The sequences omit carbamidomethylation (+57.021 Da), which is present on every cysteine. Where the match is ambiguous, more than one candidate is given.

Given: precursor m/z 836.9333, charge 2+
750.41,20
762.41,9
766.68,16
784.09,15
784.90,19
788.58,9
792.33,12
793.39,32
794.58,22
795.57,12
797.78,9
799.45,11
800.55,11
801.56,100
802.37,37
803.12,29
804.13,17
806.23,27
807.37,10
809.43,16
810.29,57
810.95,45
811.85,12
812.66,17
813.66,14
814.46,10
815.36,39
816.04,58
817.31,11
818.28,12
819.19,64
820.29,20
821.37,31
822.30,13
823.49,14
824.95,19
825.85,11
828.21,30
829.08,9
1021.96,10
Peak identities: 750.41: y6 | 810.29: b7 | 792.33: b7-H2O | 828.21: precursor-H2O++
Likeliest peptide: [+43.0058]-QYVGFATLPNQVHR
Confidence: very low

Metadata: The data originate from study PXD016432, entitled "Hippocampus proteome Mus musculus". The biological material was derived from Mus musculus. Enzymatic digestion was performed using trypsin. MS2 spectra: CID, acquired on Orbitrap Fusion ETD. Fragment masses are of low resolution, good to about 0.5 m/z.